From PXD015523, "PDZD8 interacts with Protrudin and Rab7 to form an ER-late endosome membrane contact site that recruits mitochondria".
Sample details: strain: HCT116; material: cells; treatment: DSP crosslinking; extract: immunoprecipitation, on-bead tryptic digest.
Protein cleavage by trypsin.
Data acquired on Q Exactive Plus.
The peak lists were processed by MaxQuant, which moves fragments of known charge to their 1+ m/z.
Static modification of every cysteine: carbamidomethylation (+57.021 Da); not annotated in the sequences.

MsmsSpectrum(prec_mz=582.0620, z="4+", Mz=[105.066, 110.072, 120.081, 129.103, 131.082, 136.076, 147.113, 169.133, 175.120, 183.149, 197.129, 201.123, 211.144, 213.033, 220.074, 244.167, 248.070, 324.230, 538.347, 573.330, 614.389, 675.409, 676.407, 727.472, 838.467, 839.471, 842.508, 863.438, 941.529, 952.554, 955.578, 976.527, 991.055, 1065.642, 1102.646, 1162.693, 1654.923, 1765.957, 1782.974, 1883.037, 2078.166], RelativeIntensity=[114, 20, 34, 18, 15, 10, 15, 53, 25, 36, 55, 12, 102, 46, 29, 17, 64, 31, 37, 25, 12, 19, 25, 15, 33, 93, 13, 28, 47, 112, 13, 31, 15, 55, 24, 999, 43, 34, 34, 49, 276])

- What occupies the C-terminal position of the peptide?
  Lysine [K].

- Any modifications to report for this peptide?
  No, none to report.

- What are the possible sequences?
  1. SCPVVQSSQHLFLDLPKLEK (confidence 0.99)

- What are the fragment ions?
  110.072: H immonium, 120.081: F immonium, 129.103: y1-H2O+, 147.113: y1+, 220.074: a2+, 248.070: b2+, 614.389: y5+, 727.472: y6+, 842.508: y7+, 941.529: y16++, 955.578: y8+, 991.055: y17++, 1102.646: y9+, 1654.923: y14+, 1765.957: y15-NH3+, 1782.974: y15+, 2078.166: y18+